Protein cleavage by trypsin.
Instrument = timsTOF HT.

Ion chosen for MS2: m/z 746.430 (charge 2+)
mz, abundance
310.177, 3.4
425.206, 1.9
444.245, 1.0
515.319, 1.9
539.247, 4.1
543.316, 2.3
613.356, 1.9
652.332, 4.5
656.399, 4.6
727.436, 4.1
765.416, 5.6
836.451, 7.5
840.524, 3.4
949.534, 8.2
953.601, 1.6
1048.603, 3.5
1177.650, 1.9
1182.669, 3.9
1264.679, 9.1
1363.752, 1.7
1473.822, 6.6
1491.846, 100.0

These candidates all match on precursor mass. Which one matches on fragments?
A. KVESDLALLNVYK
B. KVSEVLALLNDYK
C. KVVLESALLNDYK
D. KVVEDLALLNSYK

Select B (KVSEVLALLNDYK). b and y ions that find a matching peak: 6 for A, 18 for B, 13 for C and 4 for D.

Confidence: very high
Assignments: precursor = 1491.846, y11 = 1264.679, y8 = 949.534, y7 = 836.451, y6 = 765.416, b6 = 656.399, y5 = 652.332, y4 = 539.247, b7 = 727.436, b11 = 1182.669, y9 = 1048.603, y2 = 310.177, b8 = 840.524, b5 = 543.316, y10 = 1177.650, a5 = 515.319, y3 = 425.206, y12 = 1363.752, b9 = 953.601, b4 = 444.245